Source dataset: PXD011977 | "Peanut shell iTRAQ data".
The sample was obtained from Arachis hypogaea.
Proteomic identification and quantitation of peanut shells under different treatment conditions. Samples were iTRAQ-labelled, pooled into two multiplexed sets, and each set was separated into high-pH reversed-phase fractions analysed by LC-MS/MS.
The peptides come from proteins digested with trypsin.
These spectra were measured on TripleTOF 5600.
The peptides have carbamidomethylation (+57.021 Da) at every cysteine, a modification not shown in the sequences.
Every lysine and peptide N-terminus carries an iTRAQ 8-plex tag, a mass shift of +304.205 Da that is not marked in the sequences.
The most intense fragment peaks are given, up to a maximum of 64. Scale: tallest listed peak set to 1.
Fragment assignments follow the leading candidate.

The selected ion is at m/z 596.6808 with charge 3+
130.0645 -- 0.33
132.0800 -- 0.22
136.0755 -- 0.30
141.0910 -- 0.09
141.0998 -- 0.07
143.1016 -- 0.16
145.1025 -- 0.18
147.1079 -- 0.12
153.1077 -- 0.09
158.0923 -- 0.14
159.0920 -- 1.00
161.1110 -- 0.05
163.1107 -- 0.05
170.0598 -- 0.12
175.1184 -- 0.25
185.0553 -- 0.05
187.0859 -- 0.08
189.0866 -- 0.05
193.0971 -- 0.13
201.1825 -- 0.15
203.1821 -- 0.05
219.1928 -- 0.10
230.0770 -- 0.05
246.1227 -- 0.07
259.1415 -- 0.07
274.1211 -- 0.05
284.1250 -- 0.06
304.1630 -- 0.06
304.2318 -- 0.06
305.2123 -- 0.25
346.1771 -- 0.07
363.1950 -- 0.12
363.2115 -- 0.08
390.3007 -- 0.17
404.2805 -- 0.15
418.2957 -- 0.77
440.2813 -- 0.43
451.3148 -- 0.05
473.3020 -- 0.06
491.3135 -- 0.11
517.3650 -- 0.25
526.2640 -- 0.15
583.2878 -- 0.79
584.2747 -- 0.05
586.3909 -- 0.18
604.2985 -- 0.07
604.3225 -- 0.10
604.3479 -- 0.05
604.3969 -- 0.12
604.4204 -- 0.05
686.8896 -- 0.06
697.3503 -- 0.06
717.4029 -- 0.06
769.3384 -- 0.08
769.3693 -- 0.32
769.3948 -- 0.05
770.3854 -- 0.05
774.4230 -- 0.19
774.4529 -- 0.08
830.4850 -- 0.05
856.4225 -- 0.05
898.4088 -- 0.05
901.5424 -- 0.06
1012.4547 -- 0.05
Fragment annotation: 158.0923 = y1-NH3; 175.1184 = y1; 305.2123 = whole tag; 404.2805 = b1; 473.3020 = b2-H2O; 491.3135 = b2; 604.3225 = y5; 717.4029 = y6; 774.4230 = b5; 830.4850 = y7
Ranked matches: {"VSPGEIAILPQGFR": "90%"}
Modifications: only the fixed ones
Theoretical neutral mass: 1787.0248 Da
Intensity explained: 14%
Observed mass: 1787.021 Da
Residues the ladder does not order: P3-E5, I6-A7, P10-F13